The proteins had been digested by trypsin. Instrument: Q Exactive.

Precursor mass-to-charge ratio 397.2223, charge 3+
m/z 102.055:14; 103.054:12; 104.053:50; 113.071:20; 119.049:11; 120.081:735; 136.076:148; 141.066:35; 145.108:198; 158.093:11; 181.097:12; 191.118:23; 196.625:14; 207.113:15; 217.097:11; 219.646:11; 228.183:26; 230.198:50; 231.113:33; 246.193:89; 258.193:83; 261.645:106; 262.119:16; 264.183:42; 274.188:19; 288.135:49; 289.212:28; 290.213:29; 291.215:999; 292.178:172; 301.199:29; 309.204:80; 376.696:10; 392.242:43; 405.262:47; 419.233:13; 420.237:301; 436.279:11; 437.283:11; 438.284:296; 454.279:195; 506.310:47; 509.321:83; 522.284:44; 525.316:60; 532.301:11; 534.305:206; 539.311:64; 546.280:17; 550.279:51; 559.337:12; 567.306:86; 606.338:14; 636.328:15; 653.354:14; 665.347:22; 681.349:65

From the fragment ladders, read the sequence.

Precursor (3+) at m/z 397.2223: neutral mass 1188.645 Da.

y series, reading in from the C-terminus, initial value water plus a proton (19.018):
y1 291.215: +272.197 = K(+144.10)
y2 438.284: +147.069 = F
y3 509.321: +71.037 = A
Mass difference, last y ion to MH+: 680.33 = unidentified residues

Reading from the N-terminal end, the b series starts at a proton (1.007):
b1 292.178: +291.171 = F with the terminal +144.10
b2 420.237: +128.059 = Q
b3 567.306: +147.069 = F
b4 681.349: +114.043 = N
The last b ion falls 490.29 short of MH+ minus water, which corresponds to unidentified residues

The matching sequence is [+144.1021]-FQFNAFK[+144.1021], which has a calculated mass of 1188.654 Da.

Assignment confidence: good
Annotated peaks: y1 291.215 | y2 438.284 | y2++ 219.646 | y3 509.321 | b1 292.178 | b2 420.237 | b3 567.306 | b4 681.349 | y1-NH3 274.188 | y4-NH3 606.338 | b3-NH3 550.279 | a1 264.183 | a2 392.242 | a3 539.311 | a4 653.354 | int. FN 262.119 | imm(F) 120.081 | whole tag 145.108